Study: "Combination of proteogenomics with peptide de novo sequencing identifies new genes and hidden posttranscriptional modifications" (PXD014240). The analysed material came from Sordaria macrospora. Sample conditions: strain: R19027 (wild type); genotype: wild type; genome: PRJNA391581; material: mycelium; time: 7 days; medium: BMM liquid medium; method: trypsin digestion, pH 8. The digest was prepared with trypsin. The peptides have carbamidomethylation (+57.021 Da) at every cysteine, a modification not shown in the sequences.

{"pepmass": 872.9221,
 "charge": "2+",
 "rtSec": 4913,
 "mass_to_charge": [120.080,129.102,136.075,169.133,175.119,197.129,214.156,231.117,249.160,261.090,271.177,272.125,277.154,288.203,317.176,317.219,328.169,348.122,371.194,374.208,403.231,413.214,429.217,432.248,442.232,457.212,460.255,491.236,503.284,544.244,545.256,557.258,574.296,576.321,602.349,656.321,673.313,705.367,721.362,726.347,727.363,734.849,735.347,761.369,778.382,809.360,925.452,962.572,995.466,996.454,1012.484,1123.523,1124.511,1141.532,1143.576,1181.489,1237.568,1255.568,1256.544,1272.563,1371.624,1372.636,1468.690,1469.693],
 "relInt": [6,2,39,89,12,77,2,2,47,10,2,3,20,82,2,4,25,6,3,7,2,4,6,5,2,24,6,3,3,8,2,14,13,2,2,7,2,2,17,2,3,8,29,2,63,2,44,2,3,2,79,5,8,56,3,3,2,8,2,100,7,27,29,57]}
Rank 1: YLPVMESFGFNGDLR
Confidence in the match: almost certain, 99%
Chemical formula: C80H117N19O23S | Theoretical neutral mass: 1743.8290 Da | Intensity explained: 81% | Cleavages seen: 13 of 14 | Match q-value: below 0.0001 | From protein: Elongation factor 2 (SMACR_00852, A0A8S9A7J5) | Taxon: Sordaria macrospora | Precursor neutral mass: 1743.830 Da | Order not fixed by the main ion series: Y1-L2
Ion assignments: 120.080 -> immonium F | 136.075 -> immonium Y | 169.133 -> int(PV-CO) | 175.119 -> y1+ | 197.129 -> int(PV) | 231.117 -> int(VM) | 249.160 -> a2+ | 261.090 -> int(ME) | 271.177 -> y2-NH3+ | 277.154 -> b2+ | 288.203 -> y2+ | 328.169 -> int(PVM) | 348.122 -> int(MES) | 374.208 -> b3+ | 403.231 -> y3+ | 457.212 -> int(PVME) | 460.255 -> y4+ | 544.244 -> int(PVMES) | 574.296 -> y5+ | 721.362 -> y6+ | 734.849 -> y13++ | 778.382 -> y7+ | 925.452 -> y8+ | 995.466 -> y9-NH3+ | 1012.484 -> y9+ | 1123.523 -> y10-H2O+ | 1124.511 -> y10-NH3+ | 1141.532 -> y10+ | 1272.563 -> y11+ | 1371.624 -> y12+ | 1468.690 -> y13+